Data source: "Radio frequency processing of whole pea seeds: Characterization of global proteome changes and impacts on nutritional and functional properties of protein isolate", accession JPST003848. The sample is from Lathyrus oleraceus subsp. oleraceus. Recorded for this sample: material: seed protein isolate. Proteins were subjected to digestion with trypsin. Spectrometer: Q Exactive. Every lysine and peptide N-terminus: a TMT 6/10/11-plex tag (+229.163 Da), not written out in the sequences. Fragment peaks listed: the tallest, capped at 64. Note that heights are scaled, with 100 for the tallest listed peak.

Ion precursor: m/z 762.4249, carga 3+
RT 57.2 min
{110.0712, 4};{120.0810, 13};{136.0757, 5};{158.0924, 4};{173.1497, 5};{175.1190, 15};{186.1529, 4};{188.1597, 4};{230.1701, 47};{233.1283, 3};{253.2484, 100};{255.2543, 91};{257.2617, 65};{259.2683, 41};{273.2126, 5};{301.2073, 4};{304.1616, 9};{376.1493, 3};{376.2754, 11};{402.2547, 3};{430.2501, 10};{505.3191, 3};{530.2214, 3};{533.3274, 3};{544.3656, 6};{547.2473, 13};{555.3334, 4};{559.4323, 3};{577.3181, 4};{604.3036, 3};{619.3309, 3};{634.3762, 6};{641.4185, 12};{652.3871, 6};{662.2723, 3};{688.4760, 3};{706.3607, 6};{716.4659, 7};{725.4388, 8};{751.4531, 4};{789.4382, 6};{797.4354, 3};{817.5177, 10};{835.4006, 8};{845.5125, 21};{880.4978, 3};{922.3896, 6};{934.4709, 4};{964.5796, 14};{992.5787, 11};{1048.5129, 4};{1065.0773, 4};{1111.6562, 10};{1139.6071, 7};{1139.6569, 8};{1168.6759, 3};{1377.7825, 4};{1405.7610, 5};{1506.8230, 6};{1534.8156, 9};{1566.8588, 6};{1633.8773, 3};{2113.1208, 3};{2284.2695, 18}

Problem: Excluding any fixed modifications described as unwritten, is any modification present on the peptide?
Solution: The answer is no.

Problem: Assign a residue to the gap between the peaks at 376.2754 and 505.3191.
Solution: gap=129.0437; residue=glutamate (E); residue mass=129.0426

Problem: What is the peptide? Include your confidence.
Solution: AEFEEVNKEVFEK, probability 99%

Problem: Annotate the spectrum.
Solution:
imm(F) 120.0810
tag ion 230.1701
a1 273.2126
b1 301.2073
y1 376.2754
a2 402.2547
b2 430.2501
y2 505.3191
b3 577.3181
y3-H2O 634.3762
y3 652.3871
b4 706.3607
y4 751.4531
b5 835.4006
y5 880.4978
b6 934.4709
b7 1048.5129
a8 1377.7825
b8 1405.7610
a9 1506.8230
b9 1534.8156
b10 1633.8773

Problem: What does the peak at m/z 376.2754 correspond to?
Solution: m/z: 376.2754 | Ion: y1 | Description: the last residue (K), charge 1+

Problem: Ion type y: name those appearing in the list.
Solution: y1, y2, y3, y4 and y5.